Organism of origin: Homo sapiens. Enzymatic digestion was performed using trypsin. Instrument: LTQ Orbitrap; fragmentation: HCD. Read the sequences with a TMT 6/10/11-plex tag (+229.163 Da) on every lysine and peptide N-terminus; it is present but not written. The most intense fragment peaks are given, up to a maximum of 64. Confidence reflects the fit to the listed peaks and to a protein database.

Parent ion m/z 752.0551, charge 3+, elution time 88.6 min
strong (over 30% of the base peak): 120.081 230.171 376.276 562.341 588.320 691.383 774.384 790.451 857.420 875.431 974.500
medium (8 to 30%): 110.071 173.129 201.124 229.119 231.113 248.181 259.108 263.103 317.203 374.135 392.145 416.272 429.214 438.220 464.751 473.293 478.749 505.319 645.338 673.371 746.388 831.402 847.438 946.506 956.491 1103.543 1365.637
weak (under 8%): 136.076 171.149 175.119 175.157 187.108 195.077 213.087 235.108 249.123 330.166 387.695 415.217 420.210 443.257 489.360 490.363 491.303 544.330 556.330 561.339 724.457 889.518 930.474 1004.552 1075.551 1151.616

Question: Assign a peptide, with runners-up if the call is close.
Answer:
  SVGDGETVEFDVVEGEK (confidence 0.99)

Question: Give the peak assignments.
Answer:
m/z 376.276: y(1)
m/z 505.319: y(2)
m/z 562.341: y(3)
m/z 691.383: y(4)
m/z 790.451: y(5)
m/z 889.518: y(6)
m/z 1004.552: y(7)
m/z 1151.616: y(8)
m/z 317.203: b(1)
m/z 416.272: b(2)
m/z 473.293: b(3)
m/z 588.320: b(4)
m/z 645.338: b(5)
m/z 774.384: b(6)
m/z 875.431: b(7)
m/z 974.500: b(8)
m/z 1103.543: b(9)
m/z 1365.637: b(11)
m/z 544.330: y(3)-H2O
m/z 673.371: y(4)-H2O
m/z 857.420: b(7)-H2O
m/z 956.491: b(8)-H2O
m/z 746.388: a(6)
m/z 847.438: a(7)
m/z 946.506: a(8)
m/z 1075.551: a(9)
m/z 173.129: int TV-CO
m/z 201.124: int TV
m/z 229.119: int VE
m/z 235.108: int FD-CO
m/z 263.103: int FD
m/z 330.166: int ETV
m/z 374.135: int EFD-H2O
m/z 392.145: int EFD
m/z 120.081: immonium F
m/z 230.171: whole tag

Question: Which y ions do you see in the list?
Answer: y1, y2, y3, y4, y5, y6, y7 and y8.